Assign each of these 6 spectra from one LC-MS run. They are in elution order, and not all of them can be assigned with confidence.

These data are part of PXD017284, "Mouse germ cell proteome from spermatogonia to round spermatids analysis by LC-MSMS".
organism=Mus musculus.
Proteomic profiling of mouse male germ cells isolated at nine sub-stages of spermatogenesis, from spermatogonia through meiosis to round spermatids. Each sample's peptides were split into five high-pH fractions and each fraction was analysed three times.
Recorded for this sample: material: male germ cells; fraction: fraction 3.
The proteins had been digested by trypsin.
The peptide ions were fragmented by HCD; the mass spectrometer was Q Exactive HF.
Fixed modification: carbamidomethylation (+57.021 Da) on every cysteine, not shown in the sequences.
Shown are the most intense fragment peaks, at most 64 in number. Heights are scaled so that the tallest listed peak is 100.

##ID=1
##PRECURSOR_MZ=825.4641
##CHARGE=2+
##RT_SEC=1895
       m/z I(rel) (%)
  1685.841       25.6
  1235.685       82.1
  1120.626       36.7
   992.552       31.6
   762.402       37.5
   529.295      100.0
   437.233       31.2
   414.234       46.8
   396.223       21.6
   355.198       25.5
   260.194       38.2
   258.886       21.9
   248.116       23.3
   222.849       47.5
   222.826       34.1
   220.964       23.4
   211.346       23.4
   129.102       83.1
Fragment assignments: 260.194 = y2, 529.295 = y5, 1235.685 = y12, 414.234 = b4, 992.552 = b10, 1120.626 = b11, 129.102 = y1-H2O, 396.223 = b4-H2O
Peptide candidates:
  KGVEPSPSPIKPGDIK picked at isotope +1, probability 90%
Modified residues: none

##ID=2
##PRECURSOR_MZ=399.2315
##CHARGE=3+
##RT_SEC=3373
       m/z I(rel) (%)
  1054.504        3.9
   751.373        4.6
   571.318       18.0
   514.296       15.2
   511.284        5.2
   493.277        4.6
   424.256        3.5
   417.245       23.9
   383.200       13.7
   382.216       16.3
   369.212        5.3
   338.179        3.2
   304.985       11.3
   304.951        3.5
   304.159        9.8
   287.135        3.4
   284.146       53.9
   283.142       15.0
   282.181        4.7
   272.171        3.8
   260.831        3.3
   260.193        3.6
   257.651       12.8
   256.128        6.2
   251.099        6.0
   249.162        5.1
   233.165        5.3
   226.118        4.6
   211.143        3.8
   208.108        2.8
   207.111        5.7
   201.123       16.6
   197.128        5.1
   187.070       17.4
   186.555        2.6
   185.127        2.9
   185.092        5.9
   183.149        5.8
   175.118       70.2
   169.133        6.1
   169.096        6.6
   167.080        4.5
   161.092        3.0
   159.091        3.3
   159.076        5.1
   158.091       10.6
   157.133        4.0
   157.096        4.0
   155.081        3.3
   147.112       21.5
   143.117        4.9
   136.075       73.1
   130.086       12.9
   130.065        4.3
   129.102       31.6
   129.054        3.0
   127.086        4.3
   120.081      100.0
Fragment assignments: 175.118 = y1, 304.159 = y2, 417.245 = y3, 514.296 = y4, 257.651 = y4++, 571.318 = y5, 185.092 = b2, 256.128 = b3, 369.212 = b4, 511.284 = b6, 158.091 = y1-NH3, 287.135 = y2-NH3, 167.080 = b2-H2O, 493.277 = b6-H2O, 157.096 = a2, 282.181 = internal-PAI, 424.256 = internal-PAIAA
Peptide candidates:
  SPAIAALGPIER picked at isotope +1, probability 99%
Modified residues: none

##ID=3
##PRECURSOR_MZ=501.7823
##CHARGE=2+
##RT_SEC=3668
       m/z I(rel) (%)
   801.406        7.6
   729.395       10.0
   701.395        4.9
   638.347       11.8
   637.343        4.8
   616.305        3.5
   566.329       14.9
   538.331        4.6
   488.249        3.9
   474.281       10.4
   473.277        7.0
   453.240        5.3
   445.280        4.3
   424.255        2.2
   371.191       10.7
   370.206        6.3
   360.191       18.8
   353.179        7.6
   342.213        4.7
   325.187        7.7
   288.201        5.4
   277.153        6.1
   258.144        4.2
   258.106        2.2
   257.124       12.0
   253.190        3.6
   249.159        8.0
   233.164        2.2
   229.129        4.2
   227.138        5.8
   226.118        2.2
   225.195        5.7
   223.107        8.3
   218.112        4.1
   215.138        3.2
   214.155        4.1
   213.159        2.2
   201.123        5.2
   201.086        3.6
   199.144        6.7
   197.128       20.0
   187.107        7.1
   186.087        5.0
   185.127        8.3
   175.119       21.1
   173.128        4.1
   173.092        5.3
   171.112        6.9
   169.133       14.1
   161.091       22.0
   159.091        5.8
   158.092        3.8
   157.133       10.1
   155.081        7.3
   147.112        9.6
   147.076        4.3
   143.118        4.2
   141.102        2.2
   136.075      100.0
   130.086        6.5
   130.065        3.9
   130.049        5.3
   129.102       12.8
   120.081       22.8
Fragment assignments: 161.091 = y2, 171.112 = b2, 370.206 = b5, 566.329 = b7, 729.395 = b8, 143.118 = a2, 214.155 = a3, 342.213 = a5, 538.331 = a7, 701.395 = a8, 186.087 = internal-GAG, 226.118 = internal-GAP, 257.124 = internal-GAGA, 325.187 = internal-GAPV, 360.191 = internal-PVY, 473.277 = internal-PVYL, 136.075 = immonium Y
Peptide candidates:
  IGAGAPVYLAA, probability 70%

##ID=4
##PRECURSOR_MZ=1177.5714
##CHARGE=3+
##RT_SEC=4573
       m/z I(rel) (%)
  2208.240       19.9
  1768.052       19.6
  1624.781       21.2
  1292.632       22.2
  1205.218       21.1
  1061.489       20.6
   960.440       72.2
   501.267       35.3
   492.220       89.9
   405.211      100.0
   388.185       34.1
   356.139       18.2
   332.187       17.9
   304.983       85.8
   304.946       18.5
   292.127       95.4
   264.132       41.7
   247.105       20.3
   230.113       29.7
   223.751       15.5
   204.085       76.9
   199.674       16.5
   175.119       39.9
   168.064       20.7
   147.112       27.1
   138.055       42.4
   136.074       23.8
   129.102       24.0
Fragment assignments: 147.112 = y1, 332.187 = y3, 492.220 = y4, 960.440 = y8, 1061.489 = y9, 292.127 = b2, 405.211 = b3, 129.102 = y1-H2O, 388.185 = b3-NH3, 501.267 = b4-NH3, 264.132 = a2, 230.113 = internal-TQ, 136.074 = immonium Y
Peptide candidates:
  QYLLTQAQPGPWEFHSGVLTSQTPEEICANK picked at isotope +1, probability 90%
Modified residues: only the fixed ones

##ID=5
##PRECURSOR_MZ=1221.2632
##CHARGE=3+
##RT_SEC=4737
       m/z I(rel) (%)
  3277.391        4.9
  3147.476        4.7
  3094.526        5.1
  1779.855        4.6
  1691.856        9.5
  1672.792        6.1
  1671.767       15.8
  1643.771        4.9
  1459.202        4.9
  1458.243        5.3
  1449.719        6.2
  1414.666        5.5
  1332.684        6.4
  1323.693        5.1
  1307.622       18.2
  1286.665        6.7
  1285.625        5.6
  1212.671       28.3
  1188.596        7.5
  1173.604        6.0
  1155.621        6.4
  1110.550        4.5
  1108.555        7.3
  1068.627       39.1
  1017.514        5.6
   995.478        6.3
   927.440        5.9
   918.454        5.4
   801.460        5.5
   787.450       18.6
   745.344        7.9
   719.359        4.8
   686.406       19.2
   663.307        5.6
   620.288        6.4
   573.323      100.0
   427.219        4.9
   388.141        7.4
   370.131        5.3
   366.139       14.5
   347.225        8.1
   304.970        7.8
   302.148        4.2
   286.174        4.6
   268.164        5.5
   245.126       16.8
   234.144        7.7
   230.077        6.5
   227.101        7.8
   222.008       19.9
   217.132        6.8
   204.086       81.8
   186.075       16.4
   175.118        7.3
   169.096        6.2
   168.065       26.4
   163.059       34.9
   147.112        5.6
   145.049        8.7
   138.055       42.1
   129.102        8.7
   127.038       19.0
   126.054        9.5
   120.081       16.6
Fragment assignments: 147.112 = y1, 234.144 = y2, 347.225 = y3, 573.323 = y5, 686.406 = y6, 787.450 = y7, 1068.627 = y10, 1212.671 = y12, 1458.243 = y27++, 388.141 = b4, 745.344 = b7, 1188.596 = b11, 1285.625 = b12, 1414.666 = b13, 1671.767 = b15, 129.102 = y1-H2O, 1323.693 = y13-NH3, 1449.719 = y27-NH3++, 370.131 = b4-H2O, 245.126 = a3, 268.164 = internal-ALT-H2O, 286.174 = internal-ALT, 427.219 = internal-PELS, 120.081 = immonium F
Peptide candidates:
  GTNDPFISVTRPEQEPMTDGFQGSPALTLPELSK picked at isotope +2, probability 85%
Modified residues: none

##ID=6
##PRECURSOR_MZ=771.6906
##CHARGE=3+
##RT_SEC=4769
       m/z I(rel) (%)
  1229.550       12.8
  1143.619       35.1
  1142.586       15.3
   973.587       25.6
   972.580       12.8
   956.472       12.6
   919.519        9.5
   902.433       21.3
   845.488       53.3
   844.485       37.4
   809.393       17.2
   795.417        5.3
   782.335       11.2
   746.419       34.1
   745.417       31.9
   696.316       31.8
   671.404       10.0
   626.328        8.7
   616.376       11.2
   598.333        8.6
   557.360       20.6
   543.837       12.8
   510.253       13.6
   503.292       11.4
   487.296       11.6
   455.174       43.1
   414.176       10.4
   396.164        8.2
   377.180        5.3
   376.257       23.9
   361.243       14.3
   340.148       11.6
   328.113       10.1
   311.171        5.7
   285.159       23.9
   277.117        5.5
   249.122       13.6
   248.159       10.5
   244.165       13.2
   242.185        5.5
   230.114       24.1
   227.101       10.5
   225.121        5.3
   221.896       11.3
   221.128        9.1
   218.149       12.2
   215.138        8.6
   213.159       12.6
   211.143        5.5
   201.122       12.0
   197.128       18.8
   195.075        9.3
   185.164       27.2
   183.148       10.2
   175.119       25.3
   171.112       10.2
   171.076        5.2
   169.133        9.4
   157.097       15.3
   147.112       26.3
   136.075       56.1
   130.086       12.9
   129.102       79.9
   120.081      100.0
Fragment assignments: 147.112 = y1, 218.149 = y2, 510.253 = y4, 696.316 = y6, 809.393 = y7, 956.472 = y8, 1229.550 = y11, 230.114 = b2, 377.180 = b3, 782.335 = b6, 129.102 = y1-H2O, 130.086 = y1-NH3, 201.122 = y2-NH3, 340.148 = y6-NH3++, 120.081 = immonium F, 136.075 = immonium Y
Peptide candidates:
  TQFFEEISTSGEFIGEYEAK picked at isotope +1, probability 99%
Modified residues: none